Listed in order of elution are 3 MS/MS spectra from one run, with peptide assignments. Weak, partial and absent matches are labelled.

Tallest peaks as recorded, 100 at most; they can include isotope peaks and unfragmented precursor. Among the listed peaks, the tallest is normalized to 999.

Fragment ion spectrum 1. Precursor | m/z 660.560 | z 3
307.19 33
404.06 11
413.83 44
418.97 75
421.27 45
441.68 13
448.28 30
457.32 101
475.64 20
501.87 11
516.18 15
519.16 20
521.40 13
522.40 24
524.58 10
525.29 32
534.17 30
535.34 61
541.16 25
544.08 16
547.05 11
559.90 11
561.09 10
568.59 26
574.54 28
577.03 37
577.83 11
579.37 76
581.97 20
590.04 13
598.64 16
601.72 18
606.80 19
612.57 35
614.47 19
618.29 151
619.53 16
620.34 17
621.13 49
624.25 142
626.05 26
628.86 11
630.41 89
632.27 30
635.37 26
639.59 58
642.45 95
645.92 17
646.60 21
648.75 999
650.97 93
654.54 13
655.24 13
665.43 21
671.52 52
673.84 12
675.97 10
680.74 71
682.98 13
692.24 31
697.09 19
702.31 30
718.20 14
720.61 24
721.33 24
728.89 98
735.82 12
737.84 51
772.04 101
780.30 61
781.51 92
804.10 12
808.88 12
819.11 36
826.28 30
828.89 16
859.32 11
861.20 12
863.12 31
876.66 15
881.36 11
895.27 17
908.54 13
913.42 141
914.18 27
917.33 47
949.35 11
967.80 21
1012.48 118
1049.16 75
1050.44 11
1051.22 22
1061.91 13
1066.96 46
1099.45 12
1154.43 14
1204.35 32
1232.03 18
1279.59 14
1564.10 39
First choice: C[Pyro-carbamidomethyl]DC[Carbamidomethyl]SNTC[Carbamidomethyl]SVSC[Carbamidomethyl]SGTNC[Carbamidomethyl]K [fair]
Measured neutral mass: 1978.658 Da
Peak labels: 307.19 y_2+; 413.83 y_7++; 421.27 y_3+; 448.28 y_8-H2O++; 457.32 y_8++; 475.64 b_8-H2O++; 522.40 y_4+; 525.29 b_9-H2O++; 534.17 b_9++; 579.37 y_5+; 630.41 y_11++; 648.75 b_11-H2O++; 680.74 y_12++; 692.24 b_12-H2O++; 721.33 b_6+; 728.89 y_13-H2O++; 737.84 y_13++; 780.30 b_14++; 781.51 y_14++; 826.28 y_7+; 913.42 y_8+; 917.33 b_16++; 1012.48 y_9+; 1154.43 b_10+

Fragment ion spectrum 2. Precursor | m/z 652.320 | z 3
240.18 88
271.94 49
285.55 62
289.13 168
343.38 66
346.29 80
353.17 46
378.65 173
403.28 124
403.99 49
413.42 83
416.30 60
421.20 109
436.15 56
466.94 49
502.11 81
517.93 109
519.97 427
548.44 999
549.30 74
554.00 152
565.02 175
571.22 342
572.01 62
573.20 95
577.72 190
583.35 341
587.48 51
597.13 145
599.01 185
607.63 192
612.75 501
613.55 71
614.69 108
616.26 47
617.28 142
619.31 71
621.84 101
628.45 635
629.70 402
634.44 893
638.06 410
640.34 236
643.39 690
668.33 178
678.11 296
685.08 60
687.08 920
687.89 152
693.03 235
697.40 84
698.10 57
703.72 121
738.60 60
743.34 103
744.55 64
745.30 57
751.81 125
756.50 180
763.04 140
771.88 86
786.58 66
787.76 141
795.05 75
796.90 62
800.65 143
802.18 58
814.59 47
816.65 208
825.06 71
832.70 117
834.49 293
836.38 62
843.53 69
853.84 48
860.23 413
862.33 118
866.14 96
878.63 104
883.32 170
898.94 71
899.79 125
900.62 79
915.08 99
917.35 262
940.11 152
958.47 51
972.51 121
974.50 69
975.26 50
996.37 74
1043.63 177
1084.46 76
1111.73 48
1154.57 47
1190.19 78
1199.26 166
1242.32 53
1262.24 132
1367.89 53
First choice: AAAAAGGLGGYGPGQQGPGQGGR [firm]
Monoisotopic mass: 1953.9405 Da
Species: Nephila pilipes
Measured neutral mass: 1953.938 Da
Order not fixed by the main ion series: P13-Q15, P18-Q20, G22-R23
Peak labels: 289.13 y_3+; 378.65 y_8++; 413.42 b_6+; 519.97 y_11++; 548.44 y_12++; 571.22 y_6+; 583.35 b_8+; 628.45 y_7+; 640.34 b_9+; 687.08 y_15++; 693.03 b_17++; 697.40 b_10+; 743.34 y_16++; 756.50 y_8+; 771.88 y_17++; 800.65 y_18++; 825.06 b_20-H2O++; 860.23 b_11+; 862.33 b_21++; 917.35 b_12+

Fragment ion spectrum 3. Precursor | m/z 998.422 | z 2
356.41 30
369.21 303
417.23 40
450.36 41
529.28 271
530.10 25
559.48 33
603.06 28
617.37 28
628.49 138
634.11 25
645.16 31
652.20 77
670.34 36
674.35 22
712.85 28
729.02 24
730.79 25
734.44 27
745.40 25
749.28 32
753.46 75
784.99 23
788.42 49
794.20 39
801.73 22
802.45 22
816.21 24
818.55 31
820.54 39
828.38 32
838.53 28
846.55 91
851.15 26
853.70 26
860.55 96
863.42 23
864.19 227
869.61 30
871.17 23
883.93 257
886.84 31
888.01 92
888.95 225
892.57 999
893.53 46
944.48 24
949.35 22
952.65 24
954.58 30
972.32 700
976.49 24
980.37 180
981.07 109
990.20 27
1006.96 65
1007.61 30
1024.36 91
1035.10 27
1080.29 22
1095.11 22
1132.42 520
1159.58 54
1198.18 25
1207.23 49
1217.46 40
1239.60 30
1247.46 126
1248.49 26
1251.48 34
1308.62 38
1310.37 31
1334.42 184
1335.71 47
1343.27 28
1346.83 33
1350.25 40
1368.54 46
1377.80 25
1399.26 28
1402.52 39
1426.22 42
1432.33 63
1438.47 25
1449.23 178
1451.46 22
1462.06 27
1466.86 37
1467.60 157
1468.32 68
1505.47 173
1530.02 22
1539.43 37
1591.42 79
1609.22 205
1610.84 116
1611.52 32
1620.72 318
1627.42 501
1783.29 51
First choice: LVYN[Deamidated]GNSDC[Carbamidomethyl]PSC[Carbamidomethyl]VC[Carbamidomethyl]PPR [good]
Monoisotopic mass: 1994.8285 Da
Species: Nephila pilipes
Measured neutral mass: 1994.829 Da
Order not fixed by the main ion series: L1-V2, G5-N6, P10-S11, P15-R17
Peak labels: 369.21 y_3+; 529.28 y_4+; 628.49 y_5+; 645.16 b_6-NH3+; 749.28 b_7+; 788.42 y_6+; 864.19 b_8+; 892.57 y_15++; 972.32 y_8+; 1024.36 b_9+; 1132.42 y_9+; 1247.46 y_10+; 1248.49 y_10+ 13C; 1334.42 y_11+; 1368.54 b_12+; 1467.60 b_13+; 1505.47 y_13+; 1620.72 y_14+; 1627.42 b_14+

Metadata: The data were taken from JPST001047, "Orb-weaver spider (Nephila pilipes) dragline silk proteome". The sample was obtained from Nephila pilipes. Conditions of this sample: material: dragline silk. Proteins were proteolysed with trypsin. Note that the instrument was LTQ Orbitrap. Expect fragment mass errors of up to 0.5 m/z.